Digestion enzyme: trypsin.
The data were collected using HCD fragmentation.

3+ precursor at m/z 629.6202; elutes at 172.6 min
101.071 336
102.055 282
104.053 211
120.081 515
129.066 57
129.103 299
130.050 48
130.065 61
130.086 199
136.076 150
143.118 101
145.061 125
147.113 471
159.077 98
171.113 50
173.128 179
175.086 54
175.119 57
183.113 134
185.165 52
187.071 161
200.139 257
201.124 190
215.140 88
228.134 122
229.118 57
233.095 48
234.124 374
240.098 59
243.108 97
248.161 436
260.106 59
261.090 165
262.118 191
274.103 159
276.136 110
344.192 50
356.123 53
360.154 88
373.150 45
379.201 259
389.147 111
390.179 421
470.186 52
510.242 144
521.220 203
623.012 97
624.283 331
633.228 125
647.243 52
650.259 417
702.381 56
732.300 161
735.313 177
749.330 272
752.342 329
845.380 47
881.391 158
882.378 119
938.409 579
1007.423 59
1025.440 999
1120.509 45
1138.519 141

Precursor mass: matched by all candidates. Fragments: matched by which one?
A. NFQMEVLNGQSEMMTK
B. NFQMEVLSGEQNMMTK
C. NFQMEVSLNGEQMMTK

B, NFQMEVLSGEQNMMTK. Matches (b and y ions) = 11 for A, 15 for B and 12 for C.

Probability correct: 99%
Fragment annotation: 147.11 y(1) | 248.16 y(2) | 379.20 y(3) | 510.24 y(4) | 624.28 y(5) | 752.34 y(6) | 881.39 y(7) | 938.41 y(8) | 1025.44 y(9) | 1138.52 y(10) | 262.12 b(2) | 390.18 b(3) | 521.22 b(4) | 650.26 b(5) | 749.33 b(6) | 129.10 y(1)-H2O | 130.09 y(1)-NH3 | 735.31 y(6)-NH3 | 1007.42 y(9)-H2O | 1120.51 y(10)-H2O | 373.15 b(3)-NH3 | 633.23 b(5)-NH3 | 732.30 b(6)-NH3 | 845.38 b(7)-NH3 | 234.12 a(2) | 145.06 int(SG) | 159.08 int(GE-CO) | 173.13 int(LS-CO) | 183.11 int(LS-H2O) | 187.07 int(GE) | 201.12 int(LS) | 229.12 int(EV) | 233.10 int(MT) | 243.11 int(QN) | 260.11 int(QM) | 261.09 int(ME) | 274.10 int(SGE) | 276.14 int(FQ) | 389.15 int(QME) | 101.07 imm(Q) | 102.06 imm(E) | 104.05 imm(M) | 120.08 imm(F)